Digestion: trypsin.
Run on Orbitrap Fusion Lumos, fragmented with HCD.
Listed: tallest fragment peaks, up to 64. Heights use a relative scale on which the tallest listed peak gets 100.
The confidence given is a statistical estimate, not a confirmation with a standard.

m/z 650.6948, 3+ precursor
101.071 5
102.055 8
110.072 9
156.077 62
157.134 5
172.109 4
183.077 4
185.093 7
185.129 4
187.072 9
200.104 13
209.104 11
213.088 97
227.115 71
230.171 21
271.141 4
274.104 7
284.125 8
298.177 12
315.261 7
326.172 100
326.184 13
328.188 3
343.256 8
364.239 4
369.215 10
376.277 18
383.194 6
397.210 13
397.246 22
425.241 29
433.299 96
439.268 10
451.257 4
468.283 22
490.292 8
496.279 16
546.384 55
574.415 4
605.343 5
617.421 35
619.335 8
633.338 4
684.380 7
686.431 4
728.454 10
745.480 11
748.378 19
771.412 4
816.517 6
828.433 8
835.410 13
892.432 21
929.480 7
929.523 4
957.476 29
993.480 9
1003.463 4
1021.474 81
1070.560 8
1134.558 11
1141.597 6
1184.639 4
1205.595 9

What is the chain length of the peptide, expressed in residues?
The peptide is 14 residues long.

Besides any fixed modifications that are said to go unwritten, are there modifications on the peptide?
The answer is yes: a TMT 6/10/11-plex tag on the N-terminus, oxidation on M2 and a TMT 6/10/11-plex tag on K14.

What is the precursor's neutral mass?
1949.063 Da = 3 × (m/z − 1.00728).

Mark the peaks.
376.28 (y1); 433.30 (y2); 546.38 (y3); 617.42 (y4); 745.48 (y5); 816.52 (y6); 343.26 (b1); 490.29 (b2); 619.34 (b3); 748.38 (b4); 835.41 (b5); 892.43 (b6); 1021.47 (b7); 1134.56 (b8); 1205.60 (b9); 728.45 (y5-NH3); 684.38 (b4-CH4SO); 771.41 (b5-CH4SO); 828.43 (b6-CH4SO); 957.48 (b7-CH4SO); 1003.46 (b7-H2O); 1070.56 (b8-CH4SO); 1141.60 (b9-CH4SO); 315.26 (a1); 993.48 (a7); 271.14 (int. AQA); 274.10 (int. ESG); 101.07 (Q immonium); 102.06 (E immonium); 230.17 (cleaved tag)

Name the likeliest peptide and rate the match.
[TMT6plex]-IM[Oxidation]EESGELAQAIGK[TMT6plex] - 99%

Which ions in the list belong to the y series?
y1, y2, y3, y4, y5 and y6.